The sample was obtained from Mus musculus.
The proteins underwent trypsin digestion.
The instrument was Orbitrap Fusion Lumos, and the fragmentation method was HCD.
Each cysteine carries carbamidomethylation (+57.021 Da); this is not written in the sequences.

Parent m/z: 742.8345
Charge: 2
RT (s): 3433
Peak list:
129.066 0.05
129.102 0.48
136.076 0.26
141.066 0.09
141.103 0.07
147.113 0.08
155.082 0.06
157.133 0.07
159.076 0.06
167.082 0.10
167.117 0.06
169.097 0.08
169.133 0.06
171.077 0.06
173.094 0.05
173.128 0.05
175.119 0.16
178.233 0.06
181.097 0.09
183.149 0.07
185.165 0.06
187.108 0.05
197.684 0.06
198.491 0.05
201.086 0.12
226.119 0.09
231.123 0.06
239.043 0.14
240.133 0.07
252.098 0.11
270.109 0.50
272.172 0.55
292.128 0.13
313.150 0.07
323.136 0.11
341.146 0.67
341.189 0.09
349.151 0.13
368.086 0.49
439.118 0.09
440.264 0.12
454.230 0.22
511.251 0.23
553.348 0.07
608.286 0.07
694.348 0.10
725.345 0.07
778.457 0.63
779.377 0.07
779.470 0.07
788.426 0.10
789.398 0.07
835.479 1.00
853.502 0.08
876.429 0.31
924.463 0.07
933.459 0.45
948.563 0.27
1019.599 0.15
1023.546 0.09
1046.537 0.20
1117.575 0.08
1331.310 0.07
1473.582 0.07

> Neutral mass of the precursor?
M = (m/z − 1.00728) × 2 = 1483.654 Da.

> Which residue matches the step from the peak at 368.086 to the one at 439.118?
Difference 71.032, in line with alanine (A) (residue mass 71.037).

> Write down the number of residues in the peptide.
Number of residues: 14.

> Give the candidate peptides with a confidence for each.
S(+79.97)AEALGPGALVS(+79.97)PR (firm, 99%)

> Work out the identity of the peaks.
129.066 = int. GA; 141.066 = b2-H3PO4; 155.082 = int. GP; 175.119 = y1; 201.086 = int. AE; 226.119 = int. PGA; 239.043 = b2; 270.109 = b3-H3PO4; 272.172 = y2; 341.146 = b4-H3PO4; 341.189 = y3-H3PO4; 368.086 = b3; 439.118 = b4; 440.264 = y4-H3PO4; 454.230 = b5-H3PO4; 511.251 = b6-H3PO4; 553.348 = y5-H3PO4; 778.457 = y8-H3PO4; 779.377 = y7; 835.479 = y9-H3PO4; 876.429 = y8; 933.459 = y9; 948.563 = y10-H3PO4; 1019.599 = y11-H3PO4; 1046.537 = y10; 1117.575 = y11

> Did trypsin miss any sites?
No, none.